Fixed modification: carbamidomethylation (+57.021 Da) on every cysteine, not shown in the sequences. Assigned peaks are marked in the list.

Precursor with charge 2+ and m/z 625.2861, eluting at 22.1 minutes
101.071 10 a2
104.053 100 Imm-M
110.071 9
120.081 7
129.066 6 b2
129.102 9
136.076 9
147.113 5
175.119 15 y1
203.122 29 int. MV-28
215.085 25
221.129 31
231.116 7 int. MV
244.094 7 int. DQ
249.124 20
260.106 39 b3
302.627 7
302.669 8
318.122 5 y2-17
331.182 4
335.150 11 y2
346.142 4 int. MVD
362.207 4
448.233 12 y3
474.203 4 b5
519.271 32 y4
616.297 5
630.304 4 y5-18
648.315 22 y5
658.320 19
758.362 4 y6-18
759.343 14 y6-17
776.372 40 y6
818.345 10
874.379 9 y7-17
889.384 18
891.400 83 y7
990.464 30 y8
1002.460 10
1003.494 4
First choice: GAMVDQEALCR
How sure: 99%
PTMs: only the fixed ones | Calculated mass: 1248.5591 Da | Cleavages seen: 9 of 10 | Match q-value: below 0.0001 | Source protein: Glyoxylate reductase/hydroxypyruvate reductase (EmuJ_000332000, A0A068XTE4) | Organism: Echinococcus multilocularis | Residues whose order the peaks leave open: G1-A2

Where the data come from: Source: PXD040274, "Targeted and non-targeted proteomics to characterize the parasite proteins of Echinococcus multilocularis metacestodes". Derived from Echinococcus multilocularis. Experimental condition: material: metacestode vesicle tissue; method: nanoLC C18, Q Exactive, data-dependent label-free. Enzyme: trypsin. The peptide ions were fragmented by HCD.